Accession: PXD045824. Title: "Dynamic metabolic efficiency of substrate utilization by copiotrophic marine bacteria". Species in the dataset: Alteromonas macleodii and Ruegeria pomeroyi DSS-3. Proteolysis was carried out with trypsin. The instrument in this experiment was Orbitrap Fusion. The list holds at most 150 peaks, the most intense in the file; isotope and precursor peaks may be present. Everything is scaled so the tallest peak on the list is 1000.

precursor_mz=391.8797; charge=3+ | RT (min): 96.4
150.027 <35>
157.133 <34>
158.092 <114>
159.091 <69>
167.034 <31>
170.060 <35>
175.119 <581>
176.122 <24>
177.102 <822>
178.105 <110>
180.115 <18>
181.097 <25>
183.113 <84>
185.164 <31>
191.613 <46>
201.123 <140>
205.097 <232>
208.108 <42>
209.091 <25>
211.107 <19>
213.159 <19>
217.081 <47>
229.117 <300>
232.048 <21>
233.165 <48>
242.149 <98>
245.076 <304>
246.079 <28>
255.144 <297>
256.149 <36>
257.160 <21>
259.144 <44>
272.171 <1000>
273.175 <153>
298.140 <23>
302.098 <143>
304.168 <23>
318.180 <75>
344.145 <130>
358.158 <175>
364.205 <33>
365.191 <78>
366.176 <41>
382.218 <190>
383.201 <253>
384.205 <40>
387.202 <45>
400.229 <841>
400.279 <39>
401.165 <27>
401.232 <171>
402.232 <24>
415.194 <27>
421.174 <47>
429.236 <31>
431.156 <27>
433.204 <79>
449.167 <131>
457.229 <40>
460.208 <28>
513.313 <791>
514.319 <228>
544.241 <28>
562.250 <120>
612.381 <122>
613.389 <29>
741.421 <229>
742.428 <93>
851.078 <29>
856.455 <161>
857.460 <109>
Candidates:
* GFIDEVIQPR - 0.99
Monoisotopic mass: 1172.6190 Da; Precursor error: -1.4 ppm; Explained intensity: 86%; Bonds covered: 8 of 9; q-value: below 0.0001; Protein: Propionyl-CoA carboxylase beta chain (pccB, Q5LUG0); Observed mass: 1172.617 Da; Residues whose order the peaks leave open: G1-F2
Interpreted peaks: 272.171 (y2), 400.229 (y3), 177.102 (a2), 513.313 (y4), 175.119 (y1), 245.076 (int(DE)), 229.117 (int(ID)), 255.144 (y2-NH3), 383.201 (y3-NH3), 205.097 (b2), 741.421 (y6), 514.319 (y4+i), 382.218 (y3-H2O), 358.158 (int(IDE)), 401.232 (y3+i), 856.455 (y7), 273.175 (y2+i), 201.123 (int(ID-CO)), 344.145 (int(DEV)), 612.381 (y5), 562.250 (b5), 158.092 (y1-NH3), 178.105 (a2+i), 857.460 (y7+i), 242.149 (int(IQ)), 742.428 (y6+i), 433.204 (b4), 318.180 (b3), 217.081 (int(DE-CO)), 457.229 (int(IDEV)), 384.205 (y3-NH3+i), 256.149 (y2-NH3+i), 185.164 (int(VI-CO)), 613.389 (y5+i), 544.241 (b5-H2O), 246.079 (int(DE)+i), 415.194 (b4-H2O), 176.122 (y1+i), 402.232 (y3+2i), 257.160 (y4²⁺), 213.159 (int(VI))